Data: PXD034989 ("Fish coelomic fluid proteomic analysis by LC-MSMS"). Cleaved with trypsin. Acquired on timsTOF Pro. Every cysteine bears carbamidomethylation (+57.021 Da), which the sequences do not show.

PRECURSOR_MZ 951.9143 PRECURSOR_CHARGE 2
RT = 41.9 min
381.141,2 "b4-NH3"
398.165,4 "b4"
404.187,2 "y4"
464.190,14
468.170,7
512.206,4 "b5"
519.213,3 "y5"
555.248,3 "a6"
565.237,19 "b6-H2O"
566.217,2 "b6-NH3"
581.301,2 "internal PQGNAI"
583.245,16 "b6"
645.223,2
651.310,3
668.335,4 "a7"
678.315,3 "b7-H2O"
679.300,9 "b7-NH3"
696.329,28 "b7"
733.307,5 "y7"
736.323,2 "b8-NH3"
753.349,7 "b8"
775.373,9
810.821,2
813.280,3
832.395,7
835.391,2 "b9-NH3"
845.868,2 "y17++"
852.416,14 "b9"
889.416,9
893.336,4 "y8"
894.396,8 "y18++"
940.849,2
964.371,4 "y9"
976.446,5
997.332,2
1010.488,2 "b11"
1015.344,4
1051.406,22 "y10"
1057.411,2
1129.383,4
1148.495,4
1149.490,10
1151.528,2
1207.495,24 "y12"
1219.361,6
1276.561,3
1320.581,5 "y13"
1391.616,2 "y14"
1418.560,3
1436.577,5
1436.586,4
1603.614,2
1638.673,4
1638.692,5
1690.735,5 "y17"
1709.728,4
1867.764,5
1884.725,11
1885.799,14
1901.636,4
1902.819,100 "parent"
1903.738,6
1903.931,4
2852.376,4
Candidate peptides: {"DPQGNAIGVSACDVDGDGR": "99%"}
Mods: only the fixed ones | Calculated monoisotopic mass: 1901.8174 Da | Error: -1.7 ppm | Intensity explained: 64% | Cleavages seen: 13 of 18 | Order not shown by the fragments: Q3-G4, D13-V14, G16-R19